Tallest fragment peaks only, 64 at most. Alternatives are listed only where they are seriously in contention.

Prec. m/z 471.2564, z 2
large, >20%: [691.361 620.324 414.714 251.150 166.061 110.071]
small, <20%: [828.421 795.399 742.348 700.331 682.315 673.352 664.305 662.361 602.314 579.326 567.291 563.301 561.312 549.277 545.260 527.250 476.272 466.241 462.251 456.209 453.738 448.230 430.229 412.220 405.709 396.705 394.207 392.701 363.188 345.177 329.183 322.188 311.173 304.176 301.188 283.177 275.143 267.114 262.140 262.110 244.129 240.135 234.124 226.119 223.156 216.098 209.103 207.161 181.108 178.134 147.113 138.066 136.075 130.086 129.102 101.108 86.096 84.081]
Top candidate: IHAGSLTDK
How sure: 99%
Mods: none
Elemental formula: C40H68N12O14
Share of listed intensity explained: 80%
Bonds covered: 8 of 8
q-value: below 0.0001
Precursor neutral mass: 940.498 Da
Peak annotations: y1 147.113 | y2 262.140 | y3 363.188 | y4 476.272 | y5 563.301 | y6 620.324 | y7 691.361 | y8 828.421 | y8^2 414.714 | b2 251.150 | b3 322.188 | b5 466.241 | b6 579.326 | b8 795.399 | y1-18 129.102 | y1-17 130.086 | y2-18 244.129 | y3-18 345.177 | y6-18 602.314 | y7-18 673.352 | y8-18^2 405.709 | b3-18 304.176 | b5-18 448.230 | b6-18 561.312 | b7-18 662.361 | a2 223.156 | parent-18^2 462.251 | HA-28 internal 181.108 | HA internal 209.103 | AGS internal 216.098 | AGSL internal 329.183 | immonium K-17 84.081 | immonium L/I 86.096 | immonium K 101.108 | immonium H 110.071

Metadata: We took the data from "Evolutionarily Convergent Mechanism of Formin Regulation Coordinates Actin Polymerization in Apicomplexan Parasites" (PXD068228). The sample was taken from Toxoplasma gondii ME49. Sample details: strain: ME49; extract: in-gel tryptic digest. Peptides were produced with trypsin as the protease. Measurements were performed with Orbitrap Eclipse as the instrument.